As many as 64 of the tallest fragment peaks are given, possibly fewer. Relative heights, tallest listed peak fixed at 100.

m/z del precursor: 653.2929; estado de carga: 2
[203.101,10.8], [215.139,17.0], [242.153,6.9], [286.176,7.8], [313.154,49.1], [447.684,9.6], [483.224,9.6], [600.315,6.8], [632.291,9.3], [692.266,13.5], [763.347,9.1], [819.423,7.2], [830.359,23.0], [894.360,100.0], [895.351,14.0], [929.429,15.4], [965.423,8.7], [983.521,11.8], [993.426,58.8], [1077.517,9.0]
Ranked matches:
- TTGRSEM(ox)DVFF, probability 90%
Mods: oxidation on M7
Share of listed intensity explained: 69%
Backbone bonds with an ion: 4 of 10
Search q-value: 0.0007
Source protein: Photosystem I assembly protein Ycf3 (ycf3, B1XNN2)
Protein positions: 163-173
Order taken from the database: G3-E6, M7-D8
Annotation:
- b8, 894.36
- b9, 993.43
- y2, 313.15
- b8-CH4SO, 830.36
- b9-CH4SO, 929.43
- b2, 203.10
- b8^2, 447.68
- b6, 632.29

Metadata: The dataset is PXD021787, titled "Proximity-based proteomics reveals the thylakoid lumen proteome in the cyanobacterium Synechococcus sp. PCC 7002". The study's record names Synechococcus sp. and Picosynechococcus sp. PCC 7002. APEX2 proximity labelling was used to map the thylakoid lumen proteome of the cyanobacterium Synechococcus sp. PCC 7002. Biotinylated proteins from cells expressing lumen-targeted PsbU-APEX2 were compared with those from cells expressing cytoplasmic GFP-APEX2 (two independent samples each) by label-free proteomics. The sample: strain: PCC 7002; material: cells; medium: A+ medium, 37 °C, continuous light; treatment: biotin-phenol 2.5 mM 30 min then H2O2 10 mM 1 min (APEX2 labelling); extract: streptavidin enrichment of biotinylated proteins, on-bead trypsin digest. Proteolysis was carried out with trypsin. Acquired on Q Exactive HF-X. Peaks come from MaxQuant's processed lists, in which most multiply charged fragments are given as 1+.